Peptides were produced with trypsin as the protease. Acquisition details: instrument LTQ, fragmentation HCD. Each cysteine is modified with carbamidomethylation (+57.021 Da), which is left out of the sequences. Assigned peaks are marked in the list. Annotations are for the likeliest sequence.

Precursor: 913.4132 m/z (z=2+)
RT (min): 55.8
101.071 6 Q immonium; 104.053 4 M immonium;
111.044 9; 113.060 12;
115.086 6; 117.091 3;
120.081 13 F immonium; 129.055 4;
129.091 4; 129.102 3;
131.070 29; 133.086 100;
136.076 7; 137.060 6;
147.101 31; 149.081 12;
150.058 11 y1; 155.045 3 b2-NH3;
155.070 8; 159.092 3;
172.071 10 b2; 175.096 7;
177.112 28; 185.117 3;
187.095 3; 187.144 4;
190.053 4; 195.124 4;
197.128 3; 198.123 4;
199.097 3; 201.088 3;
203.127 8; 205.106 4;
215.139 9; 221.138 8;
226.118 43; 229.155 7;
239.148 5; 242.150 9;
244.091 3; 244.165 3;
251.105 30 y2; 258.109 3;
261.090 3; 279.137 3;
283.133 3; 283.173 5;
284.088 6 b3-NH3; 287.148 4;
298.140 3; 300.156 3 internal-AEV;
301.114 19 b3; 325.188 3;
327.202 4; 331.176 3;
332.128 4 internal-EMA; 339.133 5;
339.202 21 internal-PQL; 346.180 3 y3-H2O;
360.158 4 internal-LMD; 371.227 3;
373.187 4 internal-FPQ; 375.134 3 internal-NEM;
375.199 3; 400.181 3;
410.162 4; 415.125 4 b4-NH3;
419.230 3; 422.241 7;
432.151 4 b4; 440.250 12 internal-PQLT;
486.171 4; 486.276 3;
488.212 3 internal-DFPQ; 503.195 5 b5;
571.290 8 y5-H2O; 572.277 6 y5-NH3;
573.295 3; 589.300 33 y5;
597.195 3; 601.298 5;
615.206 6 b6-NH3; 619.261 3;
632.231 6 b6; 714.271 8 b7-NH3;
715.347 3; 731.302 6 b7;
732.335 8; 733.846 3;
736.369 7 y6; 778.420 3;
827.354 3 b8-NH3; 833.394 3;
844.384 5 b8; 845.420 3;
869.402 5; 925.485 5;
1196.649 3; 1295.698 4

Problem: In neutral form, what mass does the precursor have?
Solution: That works out to 1824.812 Da: (m/z − 1.00728) × 2.

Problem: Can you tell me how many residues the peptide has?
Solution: 16 residues long.

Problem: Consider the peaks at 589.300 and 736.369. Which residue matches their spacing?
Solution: The gap amounts to 147.069; the matching residue is phenylalanine (F) at residue mass 147.068.

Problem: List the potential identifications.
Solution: GNEMAEVLMDFPQLTM [98%]

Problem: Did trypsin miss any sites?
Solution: Missed cleavages: none.

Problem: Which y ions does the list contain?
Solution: y1, y2, y5 and y6.

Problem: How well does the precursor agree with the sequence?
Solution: The theoretical m/z is 913.4121, which gives an error of +1.2 ppm.